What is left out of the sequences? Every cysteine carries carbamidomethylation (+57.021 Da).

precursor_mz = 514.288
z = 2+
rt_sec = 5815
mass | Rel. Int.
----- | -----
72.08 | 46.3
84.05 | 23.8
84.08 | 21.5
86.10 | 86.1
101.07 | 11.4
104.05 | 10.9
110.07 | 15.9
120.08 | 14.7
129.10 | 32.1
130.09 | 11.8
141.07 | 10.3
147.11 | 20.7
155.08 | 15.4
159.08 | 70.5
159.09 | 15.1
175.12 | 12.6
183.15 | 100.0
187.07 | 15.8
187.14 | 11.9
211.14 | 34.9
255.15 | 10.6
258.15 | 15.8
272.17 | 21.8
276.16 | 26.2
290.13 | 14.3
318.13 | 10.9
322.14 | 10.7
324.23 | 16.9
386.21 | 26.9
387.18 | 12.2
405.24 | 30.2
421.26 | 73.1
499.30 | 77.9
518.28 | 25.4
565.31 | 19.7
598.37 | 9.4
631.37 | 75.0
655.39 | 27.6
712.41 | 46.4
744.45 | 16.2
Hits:
- DAPILLEEK [0.99]
Mods: none
Molecular formula: C46H78N10O16
Theoretical neutral mass: 1026.5597 Da
Explained intensity: 47%
Bonds covered: 6 of 8
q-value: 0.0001
Precursor neutral mass: 1026.561 Da
Stretches of unproven order: D1-A2, L6-E7
Annotated peaks:
147.11	y1
276.16	y2
518.28	y4
631.37	y5
744.45	y6
421.26	y7++
187.07	b2
129.10	y1-H2O
130.09	y1-NH3
258.15	y2-H2O
387.18	y3-H2O
159.08	a2
324.23	internal-PIL
84.05	imm(E-H2O)
84.08	imm(K-NH3)
86.10	imm(L/I)

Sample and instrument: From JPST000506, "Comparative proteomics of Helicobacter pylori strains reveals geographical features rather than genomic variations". The sample: organism: Helicobacter pylori. Digestion was done with trypsin.